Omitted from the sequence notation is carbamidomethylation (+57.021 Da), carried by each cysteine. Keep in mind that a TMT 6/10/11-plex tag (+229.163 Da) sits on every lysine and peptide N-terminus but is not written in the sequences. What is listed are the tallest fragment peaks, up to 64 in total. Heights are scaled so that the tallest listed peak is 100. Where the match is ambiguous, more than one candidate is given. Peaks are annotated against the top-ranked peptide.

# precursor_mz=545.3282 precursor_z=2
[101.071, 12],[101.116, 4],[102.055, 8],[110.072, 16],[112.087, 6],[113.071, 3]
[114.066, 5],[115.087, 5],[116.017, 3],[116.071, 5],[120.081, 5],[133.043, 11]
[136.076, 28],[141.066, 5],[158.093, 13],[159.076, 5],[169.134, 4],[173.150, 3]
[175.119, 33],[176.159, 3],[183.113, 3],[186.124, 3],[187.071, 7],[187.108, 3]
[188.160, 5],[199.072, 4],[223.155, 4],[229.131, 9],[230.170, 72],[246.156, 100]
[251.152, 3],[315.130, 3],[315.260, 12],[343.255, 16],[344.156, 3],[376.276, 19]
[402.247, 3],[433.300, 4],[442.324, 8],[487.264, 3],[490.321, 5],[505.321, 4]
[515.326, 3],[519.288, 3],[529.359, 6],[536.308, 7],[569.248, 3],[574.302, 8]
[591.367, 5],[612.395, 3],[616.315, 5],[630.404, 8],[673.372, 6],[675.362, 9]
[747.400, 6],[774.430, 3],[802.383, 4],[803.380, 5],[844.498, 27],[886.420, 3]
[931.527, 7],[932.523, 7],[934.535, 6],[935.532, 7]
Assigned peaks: 175.119 y1 +R, 246.156 y2 +A, 747.400 y7, 343.255 b1 +I, 442.324 b2 +V, 529.359 b3 +S, 630.404 b4 +T, 844.498 b6 +VD, 158.093 y1-NH3, 229.131 y2-NH3, 344.156 y3-NH3, 612.395 b4-H2O, 315.260 a1, 112.087 immonium R-NH3, 230.170 tag ion
Rank 1: IVSTVDAR
P(correct): 99%
Modified residues: only the fixed ones; Chemical formula: C44[13C]4H85N12[15N]O15; Calculated mass: 1088.6393 Da; Precursor error: +2.4 ppm; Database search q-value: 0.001; Observed mass: 1088.642 Da; Order not fixed by the main ion series: V5-D6

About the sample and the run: Organism: Canis lupus familiaris. Cerebrospinal fluid proteomes of healthy dogs, dogs with idiopathic epilepsy with or without antiepileptic medication, and dogs with seizures due to structural brain abnormalities were compared. Individual samples were TMT-labelled and multiplexed with a pooled internal standard. Experimental condition: material: cerebrospinal fluid. Proteins were digested with trypsin. Note that the instrument was Q Exactive Plus.